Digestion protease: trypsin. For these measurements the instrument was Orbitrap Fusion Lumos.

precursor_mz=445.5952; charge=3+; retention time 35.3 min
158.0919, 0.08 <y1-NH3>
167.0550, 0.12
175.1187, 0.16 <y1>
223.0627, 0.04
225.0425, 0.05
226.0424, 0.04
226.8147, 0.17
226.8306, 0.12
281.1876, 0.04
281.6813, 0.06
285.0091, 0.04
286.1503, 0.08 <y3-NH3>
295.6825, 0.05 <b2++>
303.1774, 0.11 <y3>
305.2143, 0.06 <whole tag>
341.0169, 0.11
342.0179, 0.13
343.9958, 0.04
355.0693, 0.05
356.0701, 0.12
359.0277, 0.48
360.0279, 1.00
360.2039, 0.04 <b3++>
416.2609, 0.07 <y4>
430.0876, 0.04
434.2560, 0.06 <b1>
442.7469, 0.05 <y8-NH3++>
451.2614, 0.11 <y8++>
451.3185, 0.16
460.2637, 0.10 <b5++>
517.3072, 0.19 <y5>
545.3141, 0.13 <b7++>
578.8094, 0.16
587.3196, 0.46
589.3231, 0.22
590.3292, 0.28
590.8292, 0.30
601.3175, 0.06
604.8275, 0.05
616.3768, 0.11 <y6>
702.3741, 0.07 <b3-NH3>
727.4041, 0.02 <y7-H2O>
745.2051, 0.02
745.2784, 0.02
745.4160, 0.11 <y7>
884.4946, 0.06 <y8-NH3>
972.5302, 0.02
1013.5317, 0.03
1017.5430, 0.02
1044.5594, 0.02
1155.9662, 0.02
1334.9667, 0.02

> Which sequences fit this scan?
  (+304.21)-EREVTIGAR, 99%

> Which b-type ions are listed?
b1, b2, b3, b5 and b7.

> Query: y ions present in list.
y1, y3, y4, y5, y6, y7 and y8.